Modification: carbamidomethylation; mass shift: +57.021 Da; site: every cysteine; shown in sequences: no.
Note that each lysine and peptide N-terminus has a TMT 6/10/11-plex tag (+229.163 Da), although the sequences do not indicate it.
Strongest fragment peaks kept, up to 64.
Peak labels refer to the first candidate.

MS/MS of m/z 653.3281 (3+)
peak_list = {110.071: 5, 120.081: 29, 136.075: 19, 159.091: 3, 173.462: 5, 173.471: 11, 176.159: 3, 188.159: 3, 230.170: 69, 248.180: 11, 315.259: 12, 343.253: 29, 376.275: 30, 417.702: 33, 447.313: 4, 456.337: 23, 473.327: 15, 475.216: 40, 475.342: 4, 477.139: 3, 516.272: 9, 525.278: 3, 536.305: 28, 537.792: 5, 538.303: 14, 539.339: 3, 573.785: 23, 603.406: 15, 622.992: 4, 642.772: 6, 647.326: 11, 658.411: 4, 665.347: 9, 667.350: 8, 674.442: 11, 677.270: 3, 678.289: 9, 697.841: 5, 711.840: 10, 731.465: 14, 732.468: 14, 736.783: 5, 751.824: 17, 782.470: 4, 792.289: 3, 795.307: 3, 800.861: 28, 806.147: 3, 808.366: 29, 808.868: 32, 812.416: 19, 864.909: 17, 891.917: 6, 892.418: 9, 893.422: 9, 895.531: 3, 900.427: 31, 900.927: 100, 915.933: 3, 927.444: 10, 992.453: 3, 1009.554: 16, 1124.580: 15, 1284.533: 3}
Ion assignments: y1 +K (376.28), y2 +C (536.31), y3 +E (665.35), y4 +F (812.42), y5++ +D(na) (475.22), y8 +GYD (1284.53), y8++ (642.77), y9++ +A (678.29), y10++ +F (751.82), y11++ +L (808.37), b1 +L (343.25), b2 +L (456.34), b3 +F (603.41), b4 +A (674.44), b5 +G (731.47), b7 +YD (1009.55), a1 (315.26), prec-H2O+++ (647.33), imm(F) (120.08), imm(Y) (136.08), whole tag (230.17), y11++ 13C (808.87)
Assignment: LLFAGYDDFECK with a sodium ion in place of a proton (+21.982 Da) (unlocalised) [90%]
Protein's organism: Chaetomium thermophilum

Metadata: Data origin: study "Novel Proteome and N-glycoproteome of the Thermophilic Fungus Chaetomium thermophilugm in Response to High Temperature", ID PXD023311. Sample: Thermochaetoides thermophila. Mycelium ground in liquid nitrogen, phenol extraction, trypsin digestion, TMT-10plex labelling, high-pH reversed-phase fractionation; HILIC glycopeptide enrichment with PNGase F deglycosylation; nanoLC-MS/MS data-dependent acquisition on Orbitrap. Sample details: strain: CGMCC 3.17990; material: mycelium; medium: CCM medium; time: 3 days growth; temperature: 30, 50 and 55 °C mixed in one TMT set; fraction: 1. Digestion protease: trypsin. Instrument: Q Exactive Plus; fragmentation: HCD.